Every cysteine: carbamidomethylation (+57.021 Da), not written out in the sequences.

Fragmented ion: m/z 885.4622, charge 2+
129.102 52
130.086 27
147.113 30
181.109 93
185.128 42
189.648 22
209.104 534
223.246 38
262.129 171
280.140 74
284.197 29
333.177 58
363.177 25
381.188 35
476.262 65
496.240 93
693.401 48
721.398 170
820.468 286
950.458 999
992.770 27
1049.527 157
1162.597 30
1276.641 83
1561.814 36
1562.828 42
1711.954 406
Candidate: HAATINLVPGNSVYGEK (prob. 99%)
Modified residues: none | Elemental formula: C78H124N22O25 | Theoretical neutral mass: 1768.9108 Da | Precursor error: -0.5 ppm | Intensity explained: 84% | Cleavages seen: 9 of 16 | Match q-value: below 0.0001 | From protein: Fibrillarin-like rRNA/tRNA 2'-O-methyltransferase (flpA, A0A060HKK7) | Protein's organism: Nitrososphaera viennensis
Assigned peaks: y9 (950.46) | b2 (209.10) | b8 (820.47) | b3-H2O (262.13) | b7 (721.40) | y10 (1049.53) | a2 (181.11) | y4 (496.24) | y12 (1276.64) | b3 (280.14) | b5-H2O (476.26) | y3 (333.18) | y1-H2O (129.10) | a7 (693.40) | y15 iso1 (1562.83) | y15 (1561.81) | b4 (381.19) | y1 (147.11) | y1-NH3 (130.09) | b4-H2O (363.18)

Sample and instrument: This sample is of Nitrososphaera viennensis EN76 origin. Sample conditions: strain: EN76; material: cells; treatment: copper limitation (TETA chelator); time: 13 days; extract: TRIzol protein extract. Protein digestion was performed with trypsin. Which instrument? Q Exactive Plus. Note that fragments of known charge are reported as if singly charged.